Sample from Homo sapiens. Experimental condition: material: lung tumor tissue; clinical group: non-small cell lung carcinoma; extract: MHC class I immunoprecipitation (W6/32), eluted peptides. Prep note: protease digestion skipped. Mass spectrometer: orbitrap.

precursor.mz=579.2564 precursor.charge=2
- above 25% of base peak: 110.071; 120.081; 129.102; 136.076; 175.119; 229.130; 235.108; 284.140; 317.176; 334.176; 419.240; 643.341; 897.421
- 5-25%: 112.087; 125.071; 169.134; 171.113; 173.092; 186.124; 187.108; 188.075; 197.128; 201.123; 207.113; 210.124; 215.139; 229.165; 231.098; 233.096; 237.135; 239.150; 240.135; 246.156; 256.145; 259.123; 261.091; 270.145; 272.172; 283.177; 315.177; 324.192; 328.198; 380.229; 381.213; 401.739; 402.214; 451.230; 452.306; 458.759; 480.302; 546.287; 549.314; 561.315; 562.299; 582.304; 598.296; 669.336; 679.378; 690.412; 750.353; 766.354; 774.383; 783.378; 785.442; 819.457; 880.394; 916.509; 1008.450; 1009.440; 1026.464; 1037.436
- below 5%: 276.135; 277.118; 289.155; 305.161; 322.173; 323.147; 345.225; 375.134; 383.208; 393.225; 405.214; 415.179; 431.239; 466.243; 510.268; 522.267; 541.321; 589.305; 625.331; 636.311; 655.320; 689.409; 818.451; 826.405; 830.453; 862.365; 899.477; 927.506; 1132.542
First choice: MENNSYPRF
Estimated probability: 99%
Competing matches: nothing close
PTMs: none | Backbone bonds with an ion: 6 of 8 | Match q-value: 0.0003 | Observed mass: 1156.498 Da | Stretches of unproven order: P7-F9
Assigned peaks: 419.240 y3, 582.304 y4, 669.336 y5, 783.378 y6, 897.421 y7, 1026.464 y8, 261.091 b2, 375.134 b3, 305.161 y2-NH3, 402.214 y3-NH3, 766.354 y6-NH3, 880.394 y7-NH3, 1008.450 y8-H2O, 1009.440 y8-NH3, 233.096 a2, 112.087 imm. R-NH3, 120.081 imm. F, 136.076 imm. Y